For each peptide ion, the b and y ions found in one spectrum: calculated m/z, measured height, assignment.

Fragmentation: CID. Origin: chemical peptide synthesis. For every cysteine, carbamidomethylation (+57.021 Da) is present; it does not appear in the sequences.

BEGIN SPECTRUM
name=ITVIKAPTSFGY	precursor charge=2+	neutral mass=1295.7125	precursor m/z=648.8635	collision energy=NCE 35
Peak	M/Z	rel_int	assignment
1	215.139	19.0	b2
2	239.103	14.0	y2
3	314.207	17.0	b3
4	386.171	12.0	y3
5	412.766	1.0	b8(2+)
6	427.292	56.0	b4
7	456.282	2.0	b9(2+)
8	473.203	13.0	y4
9	492.263	2.0	y9(2+)
10	529.816	15.0	b10(2+)
11	541.798	70.0	y10(2+)
12	555.386	29.0	b5
13	558.327	38.0	b11(2+)
14	574.251	6.0	y5
15	592.322	12.0	y11(2+)
16	626.424	70.0	b6
17	671.304	57.0	y6
18	723.476	4.0	b7
19	742.341	73.0	y7
20	824.524	15.0	b8
21	870.436	100.0	y8
22	911.556	21.0	b9
23	983.520	84.0	y9
24	1058.625	39.0	b10
25	1082.588	95.0	y10
26	1115.646	13.0	b11
27	1183.636	7.0	y11
END SPECTRUM

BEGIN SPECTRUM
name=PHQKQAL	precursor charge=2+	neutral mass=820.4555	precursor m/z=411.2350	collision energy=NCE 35
Peak	M/Z	rel_int	assignment
1	132.102	4.0	y1
2	203.139	9.0	y2
3	235.119	84.0	b2
4	246.140	2.0	b4(2+)
5	294.179	1.0	y5(2+)
6	310.169	7.0	b5(2+)
7	331.198	12.0	y3
8	345.688	64.0	b6(2+)
9	363.178	100.0	b3
10	459.293	12.0	y4
11	491.272	11.0	b4
12	587.351	57.0	y5
13	619.331	9.0	b5
14	690.368	3.0	b6
15	724.410	7.0	y6
END SPECTRUM

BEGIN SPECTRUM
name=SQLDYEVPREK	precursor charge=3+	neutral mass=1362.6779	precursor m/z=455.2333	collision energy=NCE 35
Peak	M/Z	rel_int	assignment
1	216.098	21.0	b2
2	216.632	2.0	y3(2+)
3	265.158	3.0	y4(2+)
4	314.692	9.0	y5(2+)
5	329.182	3.0	b3
6	379.214	1.0	y6(2+)
7	444.209	18.0	b4
8	460.745	4.0	y7(2+)
9	518.259	29.0	y8(2+)
10	529.309	8.0	y4
11	574.801	100.0	y9(2+)
12	628.378	2.0	y5
13	638.830	3.0	y10(2+)
14	736.315	3.0	b6
END SPECTRUM

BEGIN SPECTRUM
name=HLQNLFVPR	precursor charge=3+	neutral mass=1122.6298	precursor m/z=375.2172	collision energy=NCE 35
Peak	M/Z	rel_int	assignment
1	175.119	25.0	y1
2	186.124	1.0	y3(2+)
3	247.130	4.0	b4(2+)
4	259.658	14.0	y4(2+)
5	272.172	12.0	y2
6	303.672	72.0	b5(2+)
7	316.200	2.0	y5(2+)
8	371.240	11.0	y3
9	426.740	11.0	b7(2+)
10	475.266	2.0	b8(2+)
11	493.252	40.0	b4
12	493.793	10.0	y8(2+)
13	518.309	100.0	y4
14	606.336	27.0	b5
15	753.404	2.0	b6
END SPECTRUM

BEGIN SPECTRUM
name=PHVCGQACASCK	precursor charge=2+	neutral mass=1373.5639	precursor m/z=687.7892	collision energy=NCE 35
Peak	M/Z	rel_int	assignment
1	235.119	62.0	b2
2	307.143	5.0	y2
3	334.187	10.0	b3
4	394.175	13.0	y3
5	465.213	9.0	y4
6	491.205	1.0	b9(2+)
7	494.218	8.0	b4
8	551.240	5.0	b5
9	570.733	1.0	y10(2+)
10	625.243	25.0	y5
11	639.263	97.0	y11(2+)
12	679.298	68.0	b6
13	696.280	10.0	y6
14	750.335	17.0	b7
15	824.339	8.0	y7
16	881.360	34.0	y8
17	910.366	12.0	b8
18	981.403	19.0	b9
19	1041.391	85.0	y9
20	1068.435	9.0	b10
21	1140.459	100.0	y10
22	1228.466	6.0	b11
23	1277.518	3.0	y11
END SPECTRUM

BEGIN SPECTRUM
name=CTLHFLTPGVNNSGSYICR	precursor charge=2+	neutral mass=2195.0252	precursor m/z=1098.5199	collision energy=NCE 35
Peak	M/Z	rel_int	assignment
1	512.229	7.0	b4
2	611.297	2.0	y4
3	659.297	13.0	b5
4	755.350	6.0	y6
5	772.381	19.0	b6
6	842.383	4.0	y7
7	842.909	1.0	y15(2+)
8	873.429	30.0	b7
9	874.907	8.0	b16(2+)
10	911.439	12.0	y16(2+)
11	956.425	4.0	y8
12	967.981	4.0	y17(2+)
13	970.482	3.0	b8
14	1027.503	1.0	b9
15	1070.468	13.0	y9
16	1126.571	5.0	b10
17	1169.537	2.0	y10
18	1226.558	6.0	y11
19	1240.614	1.0	b11
20	1323.611	100.0	y12
21	1354.657	1.0	b12
22	1424.659	37.0	y13
23	1537.743	20.0	y14
24	1585.743	1.0	b15
25	1684.811	16.0	y15
26	1821.870	1.0	y16
27	1861.890	1.0	b17
END SPECTRUM